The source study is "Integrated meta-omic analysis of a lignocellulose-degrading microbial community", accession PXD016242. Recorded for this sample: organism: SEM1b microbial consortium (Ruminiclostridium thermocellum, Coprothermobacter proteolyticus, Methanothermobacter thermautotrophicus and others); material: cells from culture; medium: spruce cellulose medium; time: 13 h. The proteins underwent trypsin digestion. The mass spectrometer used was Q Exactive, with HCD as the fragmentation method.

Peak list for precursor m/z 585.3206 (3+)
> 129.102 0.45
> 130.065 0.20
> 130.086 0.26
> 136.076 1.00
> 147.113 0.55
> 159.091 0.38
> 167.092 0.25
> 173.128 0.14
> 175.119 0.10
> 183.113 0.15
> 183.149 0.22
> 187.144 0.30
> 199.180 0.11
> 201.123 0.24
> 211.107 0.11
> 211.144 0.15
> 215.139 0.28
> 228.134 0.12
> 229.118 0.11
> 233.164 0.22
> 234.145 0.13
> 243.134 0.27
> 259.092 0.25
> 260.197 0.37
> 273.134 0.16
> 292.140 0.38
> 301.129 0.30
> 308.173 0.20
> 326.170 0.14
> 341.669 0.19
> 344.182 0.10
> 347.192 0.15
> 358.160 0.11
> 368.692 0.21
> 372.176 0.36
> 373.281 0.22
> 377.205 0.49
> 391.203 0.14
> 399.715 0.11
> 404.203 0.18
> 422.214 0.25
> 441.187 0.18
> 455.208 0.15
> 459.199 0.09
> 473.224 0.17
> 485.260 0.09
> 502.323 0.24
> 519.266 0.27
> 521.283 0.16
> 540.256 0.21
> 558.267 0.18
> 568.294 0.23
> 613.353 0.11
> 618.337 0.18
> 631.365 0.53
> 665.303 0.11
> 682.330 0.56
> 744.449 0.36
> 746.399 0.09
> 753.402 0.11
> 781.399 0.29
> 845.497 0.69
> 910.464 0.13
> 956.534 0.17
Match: YPH(cam)LNVQTLEELLK
Certainty: moderate
Observed mass: 1752.940 Da
Interpreted peaks: y1 147.113; y2 260.197; y3 373.281; y3++ 187.144; y4 502.323; y5 631.365; y6 744.449; y7 845.497; b3 455.208; b5 682.330; b5++ 341.669; b6 781.399; b6++ 391.203; y1-H2O 129.102; y1-NH3 130.086; y5-H2O 613.353; y8-NH3 956.534; b5-NH3 665.303; a6 753.402; int. TL 215.139; int. LN 228.134; int. LE 243.134; int. EE 259.092; int. PH(cam) 292.140; int. H(cam)L 308.173; int. TLE-H2O 326.170; int. TLE 344.182; int. LEE 372.176; int. H(cam)LN 422.214; int. TLEE 473.224; int. LEEL 485.260; int. PH(cam)LN 519.266; int. H(cam)LNV 521.283; int. PH(cam)LNV 618.337; Imm-Y 136.076